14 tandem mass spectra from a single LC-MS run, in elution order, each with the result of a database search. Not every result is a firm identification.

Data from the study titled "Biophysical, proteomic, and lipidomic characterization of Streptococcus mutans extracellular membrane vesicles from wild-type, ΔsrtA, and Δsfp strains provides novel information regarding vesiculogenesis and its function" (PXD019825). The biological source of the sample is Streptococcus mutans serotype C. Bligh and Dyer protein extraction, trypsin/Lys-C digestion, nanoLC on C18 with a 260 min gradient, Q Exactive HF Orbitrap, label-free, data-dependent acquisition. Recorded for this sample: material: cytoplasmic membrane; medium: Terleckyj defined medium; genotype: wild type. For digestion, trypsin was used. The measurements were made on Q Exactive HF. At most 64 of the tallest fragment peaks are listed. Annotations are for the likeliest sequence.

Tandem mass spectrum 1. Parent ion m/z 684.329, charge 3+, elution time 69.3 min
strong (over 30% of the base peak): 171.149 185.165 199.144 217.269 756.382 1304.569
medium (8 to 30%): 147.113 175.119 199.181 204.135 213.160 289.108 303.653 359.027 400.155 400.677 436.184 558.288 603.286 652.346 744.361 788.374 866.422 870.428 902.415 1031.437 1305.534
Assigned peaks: 147.113 y1; 204.135 y2; 603.286 y5; 788.374 y8; 902.415 y9; 1031.437 y10; 1304.569 y12; 199.144 b2; 171.149 a2; 436.184 int SSNF
Rank 1: VVSSNFLC[Carbamidomethyl]LENGGAFHN[Deamidated]GK, 90%

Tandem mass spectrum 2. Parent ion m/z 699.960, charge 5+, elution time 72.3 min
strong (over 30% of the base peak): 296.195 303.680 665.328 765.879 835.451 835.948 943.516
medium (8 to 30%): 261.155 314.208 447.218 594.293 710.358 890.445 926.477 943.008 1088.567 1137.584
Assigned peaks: 261.155 y2; 447.218 y4; 594.293 y5; 665.328 y6; 890.445 y16(2+); 314.208 b3; 765.879 b14(2+); 296.195 b3-18
Rank 1: LTVHKDNSISYSGQIAASDNRPYIVVAFADNK as its M+2 isotope, 55%

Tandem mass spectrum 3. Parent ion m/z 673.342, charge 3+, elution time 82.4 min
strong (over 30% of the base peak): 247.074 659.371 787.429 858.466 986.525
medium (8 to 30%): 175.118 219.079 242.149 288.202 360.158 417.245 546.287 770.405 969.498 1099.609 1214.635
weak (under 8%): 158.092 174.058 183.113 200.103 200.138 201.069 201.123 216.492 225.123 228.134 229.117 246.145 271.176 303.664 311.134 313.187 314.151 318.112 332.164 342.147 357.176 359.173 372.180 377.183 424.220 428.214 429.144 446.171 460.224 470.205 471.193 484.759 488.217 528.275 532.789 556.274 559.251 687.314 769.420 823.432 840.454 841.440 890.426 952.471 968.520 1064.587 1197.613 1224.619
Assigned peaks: 890.426 y8; 228.134 b2; 556.274 b5; 200.138 a2; 271.176 a3; 528.275 a5
Rank 1: NLAQEELNTLSGINEENK as its M+2 isotope, 25%

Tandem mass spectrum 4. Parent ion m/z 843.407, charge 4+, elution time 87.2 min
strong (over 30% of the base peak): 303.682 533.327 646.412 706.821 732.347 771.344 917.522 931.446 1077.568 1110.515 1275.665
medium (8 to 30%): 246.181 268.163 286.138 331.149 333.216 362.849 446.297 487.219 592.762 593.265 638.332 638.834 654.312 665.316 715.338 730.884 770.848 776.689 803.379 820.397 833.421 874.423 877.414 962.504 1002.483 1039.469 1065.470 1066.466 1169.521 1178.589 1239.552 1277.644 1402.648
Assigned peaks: 246.181 y2; 333.216 y3; 446.297 y4; 533.327 y5; 646.412 y6; 917.522 y9; 1077.568 y10; 1178.589 y11; 1275.665 y12; 638.332 y12(2+); 592.762 b10(2+); 706.821 b12(2+); 770.848 b13(2+); 820.397 b14(2+); 877.414 b15(2+); 331.149 b3-18; 1039.469 b18-18(2+); 638.834 y12(2+) iso1
Rank 1: NPHHHGFLEDVEQVNLNN[Deamidated]PTC[Carbamidomethyl]GDVISLSVK, 40%; alternatively NPHHHGFLEDVEQVNLN[Deamidated]NPTC[Carbamidomethyl]GDVISLSVK, 30%; alternatively NPHHHGFLEDVEQVNLNNPTC[Carbamidomethyl]GDVISLSVK as its M+1 isotope, 10%; alternatively NPHHHGFLEDVEQVN[Deamidated]LNNPTC[Carbamidomethyl]GDVISLSVK, 5%

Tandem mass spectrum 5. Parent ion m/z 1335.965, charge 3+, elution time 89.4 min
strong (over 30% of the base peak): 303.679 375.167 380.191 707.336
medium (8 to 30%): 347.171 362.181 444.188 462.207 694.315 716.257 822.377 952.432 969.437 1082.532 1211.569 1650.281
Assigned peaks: 707.336 y6; 380.191 b3; 694.315 b6; 822.377 b7; 969.437 b8; 1082.532 b9; 1211.569 b10; 362.181 b3-18; 952.432 b8-17; 347.171 int AQF; 375.167 int PNY
Rank 1: ELHENAQFIEMSGAGLIESHPHDVQITNEAPNYSVQ as its M+1 isotope, 50%; alternatively ELHENAQFIEMSGAGLIESHPHDVQITN[Deamidated]EAPNYSVQ, 5%

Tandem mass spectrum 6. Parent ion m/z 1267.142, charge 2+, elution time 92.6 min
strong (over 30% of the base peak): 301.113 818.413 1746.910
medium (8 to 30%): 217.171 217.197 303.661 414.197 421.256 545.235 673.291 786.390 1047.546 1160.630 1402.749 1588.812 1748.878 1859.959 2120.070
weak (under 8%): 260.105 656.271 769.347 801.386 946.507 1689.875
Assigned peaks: 421.256 y3; 818.413 y7; 946.507 y8; 1047.546 y9; 1160.630 y10; 1402.749 y12; 1588.812 y14; 1689.875 y15; 1746.910 y16; 1859.959 y17; 301.113 b3; 414.197 b4; 545.235 b5; 673.291 b6; 786.390 b7; 801.386 y7-17; 656.271 b6-17; 769.347 b7-17; 260.105 int MQ
Rank 1: DGQIMQIGTGEEILTKPANDFVR as its M+1 isotope, 99%

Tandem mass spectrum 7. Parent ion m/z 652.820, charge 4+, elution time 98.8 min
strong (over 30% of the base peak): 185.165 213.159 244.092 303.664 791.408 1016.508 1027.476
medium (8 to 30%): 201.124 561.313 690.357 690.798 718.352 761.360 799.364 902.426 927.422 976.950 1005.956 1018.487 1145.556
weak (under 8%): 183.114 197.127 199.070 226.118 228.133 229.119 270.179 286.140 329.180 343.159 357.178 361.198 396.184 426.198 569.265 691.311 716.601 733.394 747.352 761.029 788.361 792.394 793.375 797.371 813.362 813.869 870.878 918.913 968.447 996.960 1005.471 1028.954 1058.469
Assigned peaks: 361.198 y2; 561.313 y4; 690.357 y5; 791.408 y6; 1016.508 y8; 1145.556 y9; 870.878 y15(2+); 927.422 y16(2+); 976.950 y17(2+); 1027.476 y18(2+); 213.159 b2; 902.426 y7-17; 918.913 y16-17(2+); 968.447 y17-17(2+); 185.165 a2; 183.114 int VT-18; 201.124 int VT; 226.118 int PQ; 228.133 int GAV; 229.119 int LD; 244.092 int DGA; 286.140 int LDG; 329.180 int GAVT; 343.159 int DGAV; 357.178 int LDGA
Rank 1: VLDGAVTVLDAQSGVEPQTETVWR + a calcium ion in place of two protons (+37.947 Da) (site open), 40%

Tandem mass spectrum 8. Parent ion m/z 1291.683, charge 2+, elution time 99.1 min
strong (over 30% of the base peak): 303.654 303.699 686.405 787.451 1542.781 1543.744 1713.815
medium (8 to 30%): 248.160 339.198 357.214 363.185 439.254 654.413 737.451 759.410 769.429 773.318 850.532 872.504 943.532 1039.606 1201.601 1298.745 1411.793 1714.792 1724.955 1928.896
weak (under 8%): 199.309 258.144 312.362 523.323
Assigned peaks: 248.160 y2; 363.185 y3; 686.405 y6; 787.451 y7; 1713.815 y16; 258.144 b2; 357.214 b3; 654.413 b6; 1039.606 b10; 339.198 b3-18; 523.323 b5-18; 737.451 b7-18; 850.532 b8-18; 439.254 int PLID
Rank 1: EKVLALTIGNPEDDADITPLIDTK as its M+1 isotope, 90%

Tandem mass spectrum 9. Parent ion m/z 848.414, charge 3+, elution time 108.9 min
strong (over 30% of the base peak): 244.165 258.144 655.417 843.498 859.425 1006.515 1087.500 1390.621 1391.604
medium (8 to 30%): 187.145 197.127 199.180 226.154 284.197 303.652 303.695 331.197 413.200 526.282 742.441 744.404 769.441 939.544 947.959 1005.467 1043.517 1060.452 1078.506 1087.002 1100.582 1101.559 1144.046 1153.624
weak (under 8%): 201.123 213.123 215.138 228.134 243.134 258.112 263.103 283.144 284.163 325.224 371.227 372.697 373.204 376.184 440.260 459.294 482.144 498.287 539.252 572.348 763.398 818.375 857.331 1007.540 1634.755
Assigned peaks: 244.165 y2; 331.197 y3; 459.294 y4; 655.417 y6; 742.441 y7; 843.498 y8; 1153.624 y10; 1634.755 y14; 947.959 y16(2+); 1005.467 y17(2+); 1087.002 y18(2+); 258.144 b3; 371.227 b4; 1390.621 b12; 226.154 y2-18; 1078.506 y18-17(2+); 197.127 int PV; 263.103 int DF; 284.197 int GLL; 325.224 int PVK; 376.184 int DFI; 539.252 int LYDF; 1087.500 y18(2+) iso1
Rank 1: SGLLYDFIEQSDFYTSPVKSPK with a sodium ion in place of a proton (+21.982 Da); the site is not settled, 90%

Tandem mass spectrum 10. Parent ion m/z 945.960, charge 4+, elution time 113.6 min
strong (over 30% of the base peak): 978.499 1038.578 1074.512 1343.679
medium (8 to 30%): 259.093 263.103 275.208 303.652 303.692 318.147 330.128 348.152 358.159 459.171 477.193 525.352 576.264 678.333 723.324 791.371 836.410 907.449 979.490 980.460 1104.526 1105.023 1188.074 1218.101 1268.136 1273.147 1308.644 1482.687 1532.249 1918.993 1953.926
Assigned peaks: 791.371 y6; 1074.512 y8; 1104.526 y18(2+); 348.152 b3; 477.193 b4; 576.264 b5; 318.147 int SVM; 330.128 int AEE; 358.159 int EEV; 459.171 int DDEV; 1105.023 y18(2+) iso1
Rank 1: FAEEVLQADDEVLISVMEHHSNIVPWQEAC[Carbamidomethyl]RK as its M+1 isotope, 30%; alternatively FAEEVLQADDEVLISVMEHHSN[Deamidated]IVPWQEAC[Carbamidomethyl]RK, 25%

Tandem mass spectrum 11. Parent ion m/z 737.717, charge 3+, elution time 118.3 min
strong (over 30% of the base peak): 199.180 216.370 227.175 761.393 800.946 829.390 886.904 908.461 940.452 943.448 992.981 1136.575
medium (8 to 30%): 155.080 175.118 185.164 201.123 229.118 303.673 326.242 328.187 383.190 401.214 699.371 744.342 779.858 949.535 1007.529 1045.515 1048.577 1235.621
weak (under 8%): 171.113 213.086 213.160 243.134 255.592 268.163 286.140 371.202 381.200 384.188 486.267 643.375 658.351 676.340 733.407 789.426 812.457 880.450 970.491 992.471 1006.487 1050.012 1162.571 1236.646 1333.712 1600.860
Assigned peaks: 175.118 y1; 401.214 y3; 676.340 y5; 940.452 y7; 744.342 y12(2+); 779.858 y13(2+); 829.390 y14(2+); 886.904 y15(2+); 943.448 y16(2+); 992.981 y17(2+); 227.175 b2; 326.242 b3; 384.188 y3-17; 199.180 a2; 171.113 int VA; 185.164 int IV-28; 201.123 int ID-28; 213.160 int IV; 229.118 int ID; 268.163 int VAP; 286.140 int DVA; 328.187 int VID; 383.190 int DVAP
Rank 1: IIVIDVAPAEIDTYFQPER with a sodium ion in place of a proton (+21.982 Da) (unlocalised), 90%

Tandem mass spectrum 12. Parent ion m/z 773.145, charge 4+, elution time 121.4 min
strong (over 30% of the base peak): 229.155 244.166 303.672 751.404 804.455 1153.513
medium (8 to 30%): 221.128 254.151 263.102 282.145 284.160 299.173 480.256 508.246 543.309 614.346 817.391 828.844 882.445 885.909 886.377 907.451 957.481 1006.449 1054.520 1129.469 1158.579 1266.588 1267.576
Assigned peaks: 244.166 y2; 543.309 y5; 614.346 y6; 751.404 y7; 882.445 y8; 1158.579 y10; 299.173 b3; 282.145 b3-17; 907.451 b17-18(2+); 957.481 b18-17(2+)
Rank 1: QGIATLSTVIGC[Carbamidomethyl]RDDIMVYLMHAGLEPK as its M+1 isotope, 85%

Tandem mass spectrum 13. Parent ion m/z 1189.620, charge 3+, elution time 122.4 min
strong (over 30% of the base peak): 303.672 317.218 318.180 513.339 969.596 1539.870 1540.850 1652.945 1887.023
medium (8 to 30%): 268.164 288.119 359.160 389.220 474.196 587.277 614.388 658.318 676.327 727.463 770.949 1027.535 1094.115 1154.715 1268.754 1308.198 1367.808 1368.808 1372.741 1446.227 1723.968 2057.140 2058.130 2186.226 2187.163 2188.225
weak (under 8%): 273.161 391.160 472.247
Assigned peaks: 317.218 y3; 513.339 y5; 614.388 y6; 727.463 y7; 969.596 y9; 1154.715 y11; 1268.754 y12; 1367.808 y13; 1539.870 y15; 1652.945 y16; 1723.968 y17; 1887.023 y18; 2057.140 y20; 2186.226 y21; 318.180 b3; 389.220 b4; 676.327 b7; 472.247 b5-18; 587.277 b6-18; 658.318 b7-18; 268.164 int PVA; 288.119 int ATD; 391.160 int FEN; 1368.808 y13 iso1; 2058.130 y20 iso1
Rank 1: GFIATDAFENTNVEGLYALGDVNGKLELTPVAVK as its M+1 isotope, 40%; alternatively GFIATDAFEN[Deamidated]TNVEGLYALGDVNGKLELTPVAVK, 25%; alternatively GFIATDAFENTN[Deamidated]VEGLYALGDVNGKLELTPVAVK, 20%

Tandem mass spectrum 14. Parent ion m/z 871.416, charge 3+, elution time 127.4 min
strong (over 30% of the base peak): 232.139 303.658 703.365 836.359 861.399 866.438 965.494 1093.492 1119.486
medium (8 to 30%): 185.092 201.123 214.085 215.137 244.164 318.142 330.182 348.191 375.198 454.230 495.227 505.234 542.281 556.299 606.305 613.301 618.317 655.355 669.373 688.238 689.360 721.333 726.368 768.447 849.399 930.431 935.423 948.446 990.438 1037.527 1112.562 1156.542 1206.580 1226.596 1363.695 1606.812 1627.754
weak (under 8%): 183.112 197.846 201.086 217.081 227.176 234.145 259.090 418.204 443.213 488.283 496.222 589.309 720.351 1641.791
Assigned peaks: 375.198 y3; 488.283 y4; 703.365 y6; 866.438 y7; 965.494 y8; 1112.562 y9; 1226.596 y10; 201.123 b2; 348.191 b3; 495.227 b4; 948.446 b9; 849.399 y7-17; 183.112 b2-18; 330.182 b3-18; 930.431 b9-18; 1627.754 b15-18; 454.230 int PDAGI
Rank 1: VTFM[Oxidation]PDAGIFSTTNFVYNTIAER as its M+2 isotope, 60%; alternatively VTFM[Oxidation]PDAGIFSTTN[Deamidated]FVYNTIAER as its M+1 isotope, 30%